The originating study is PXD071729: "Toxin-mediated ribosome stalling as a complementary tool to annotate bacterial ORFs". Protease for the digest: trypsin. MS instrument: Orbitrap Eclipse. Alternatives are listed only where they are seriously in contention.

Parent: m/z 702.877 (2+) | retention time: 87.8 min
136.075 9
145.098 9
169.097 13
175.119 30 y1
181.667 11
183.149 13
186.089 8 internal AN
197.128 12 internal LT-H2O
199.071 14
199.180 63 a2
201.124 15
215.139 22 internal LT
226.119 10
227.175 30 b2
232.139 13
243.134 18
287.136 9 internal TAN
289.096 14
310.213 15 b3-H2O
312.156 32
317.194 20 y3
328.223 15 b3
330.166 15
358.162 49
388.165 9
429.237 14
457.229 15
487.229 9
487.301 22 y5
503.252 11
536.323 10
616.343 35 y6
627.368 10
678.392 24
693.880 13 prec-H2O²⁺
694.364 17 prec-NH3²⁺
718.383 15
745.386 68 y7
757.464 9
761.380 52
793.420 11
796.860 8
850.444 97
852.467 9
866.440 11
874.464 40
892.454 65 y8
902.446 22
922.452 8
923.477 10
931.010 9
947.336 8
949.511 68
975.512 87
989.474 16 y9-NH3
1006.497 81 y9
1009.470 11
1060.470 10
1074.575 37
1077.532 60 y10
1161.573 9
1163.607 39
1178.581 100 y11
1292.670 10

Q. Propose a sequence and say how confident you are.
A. LLTANFEEAVAAR (prob. 99%)

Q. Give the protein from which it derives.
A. Probable enoyl-CoA hydratase EchA12 (echA12, P9WNN7), residues 261 to 273.

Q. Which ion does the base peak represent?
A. mz=1178.581; ion=y11; description=the last 11 residues (TANFEEAVAAR), charge 1+

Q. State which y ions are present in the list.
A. y1, y3, y5, y6, y7, y8, y9, y10 and y11.

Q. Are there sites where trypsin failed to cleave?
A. It has none.